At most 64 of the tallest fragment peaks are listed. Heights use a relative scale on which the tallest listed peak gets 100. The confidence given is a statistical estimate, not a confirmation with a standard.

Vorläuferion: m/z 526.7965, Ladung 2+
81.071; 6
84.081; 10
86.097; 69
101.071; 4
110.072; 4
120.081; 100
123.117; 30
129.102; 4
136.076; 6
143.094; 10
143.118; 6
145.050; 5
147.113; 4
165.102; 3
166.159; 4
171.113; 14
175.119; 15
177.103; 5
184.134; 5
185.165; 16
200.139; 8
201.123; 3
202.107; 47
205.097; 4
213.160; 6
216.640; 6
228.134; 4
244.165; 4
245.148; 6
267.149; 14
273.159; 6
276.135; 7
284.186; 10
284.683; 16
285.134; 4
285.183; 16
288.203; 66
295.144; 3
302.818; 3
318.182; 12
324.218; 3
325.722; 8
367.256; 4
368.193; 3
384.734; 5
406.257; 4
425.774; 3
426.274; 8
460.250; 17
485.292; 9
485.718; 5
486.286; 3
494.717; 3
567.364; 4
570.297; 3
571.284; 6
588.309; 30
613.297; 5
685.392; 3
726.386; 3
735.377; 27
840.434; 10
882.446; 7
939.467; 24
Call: VLNLQYFR
How sure: very likely, 95%
Other possibilities: none found
PTMs: none
Precursor mass error: -2.9 ppm
Explained intensity: 30%
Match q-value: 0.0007
Measured neutral mass: 1051.578 Da
Residues whose order the peaks leave open: V1-L2, L4-F7
Peaks accounted for:
81.071; 6 n/a
84.081; 10 n/a
86.097; 69 imm(L/I)
101.071; 4 imm(Q)
110.072; 4 n/a
120.081; 100 imm(F)
123.117; 30 n/a
129.102; 4 n/a
136.076; 6 imm(Y)
143.094; 10 n/a
143.118; 6 n/a
145.050; 5 n/a
147.113; 4 n/a
165.102; 3 n/a
166.159; 4 n/a
171.113; 14 n/a
175.119; 15 y1
177.103; 5 n/a
184.134; 5 n/a
185.165; 16 a2
200.139; 8 n/a
201.123; 3 n/a
202.107; 47 n/a
205.097; 4 n/a
213.160; 6 b2
216.640; 6 n/a
228.134; 4 n/a
244.165; 4 n/a
245.148; 6 n/a
267.149; 14 n/a
273.159; 6 n/a
276.135; 7 n/a
284.186; 10 n/a
284.683; 16 n/a
285.134; 4 n/a
285.183; 16 n/a
288.203; 66 n/a
295.144; 3 n/a
302.818; 3 n/a
318.182; 12 n/a
324.218; 3 n/a
325.722; 8 n/a
367.256; 4 n/a
368.193; 3 n/a
384.734; 5 n/a
406.257; 4 n/a
425.774; 3 n/a
426.274; 8 n/a
460.250; 17 n/a
485.292; 9 n/a
485.718; 5 n/a
486.286; 3 n/a
494.717; 3 n/a
567.364; 4 n/a
570.297; 3 n/a
571.284; 6 n/a
588.309; 30 n/a
613.297; 5 n/a
685.392; 3 n/a
726.386; 3 y5
735.377; 27 n/a
840.434; 10 y6
882.446; 7 n/a
939.467; 24 n/a

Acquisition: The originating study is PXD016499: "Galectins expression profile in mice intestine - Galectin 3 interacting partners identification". The material is from Mus musculus. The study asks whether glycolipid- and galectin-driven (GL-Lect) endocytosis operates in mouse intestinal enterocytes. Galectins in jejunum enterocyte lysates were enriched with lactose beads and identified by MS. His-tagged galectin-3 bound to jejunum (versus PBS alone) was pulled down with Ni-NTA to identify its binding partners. Sample details: strain: C57BL/6; material: jejunum enterocytes. Proteins were cut into peptides with trypsin. Fragmented using HCD.